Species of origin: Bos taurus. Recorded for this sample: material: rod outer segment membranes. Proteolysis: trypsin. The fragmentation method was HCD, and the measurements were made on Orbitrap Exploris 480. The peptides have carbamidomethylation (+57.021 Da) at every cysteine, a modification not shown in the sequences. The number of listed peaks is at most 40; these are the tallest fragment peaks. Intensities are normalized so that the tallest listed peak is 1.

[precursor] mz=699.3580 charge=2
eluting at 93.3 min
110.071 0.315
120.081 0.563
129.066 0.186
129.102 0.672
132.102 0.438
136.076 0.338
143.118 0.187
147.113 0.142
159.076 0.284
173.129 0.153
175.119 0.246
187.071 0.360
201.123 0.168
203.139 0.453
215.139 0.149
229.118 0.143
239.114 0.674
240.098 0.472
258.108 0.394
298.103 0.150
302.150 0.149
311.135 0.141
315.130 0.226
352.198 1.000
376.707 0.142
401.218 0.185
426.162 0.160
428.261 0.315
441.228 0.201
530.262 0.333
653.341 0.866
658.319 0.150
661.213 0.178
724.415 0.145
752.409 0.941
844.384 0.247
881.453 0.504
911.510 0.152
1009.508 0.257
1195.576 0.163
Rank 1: THLPGFVEQADAL - 0.99
Mods: none; Calculated monoisotopic mass: 1396.6987 Da; Error: +2.0 ppm; Intensity explained: 74%; Backbone bonds with an ion: 8 of 12; From protein: Peroxiredoxin-5, mitochondrial (PRDX5, Q9BGI1); Position in protein: 108-120; Species: Bos taurus; Measured neutral mass: 1396.701 Da; Specificity: one end was not made by the enzyme
Interpreted peaks: 110.071 is immonium H, 120.081 is immonium F, 132.102 is y1, 159.076 is int. AD-CO, 187.071 is int. AD, 201.123 is int. VE-CO, 203.139 is y2, 229.118 is int. VE, 239.114 is b2, 240.098 is int. EQ-H2O, 258.108 is int. EQ, 302.150 is int. PGF, 315.130 is int. QAD, 352.198 is b3, 376.707 is b7 2+, 401.218 is int. PGFV, 441.228 is b8 2+, 530.262 is int. PGFVE, 653.341 is b6, 658.319 is int. PGFVEQ, 724.415 is a7, 752.409 is b7, 881.453 is b8, 1009.508 is b9, 1195.576 is b11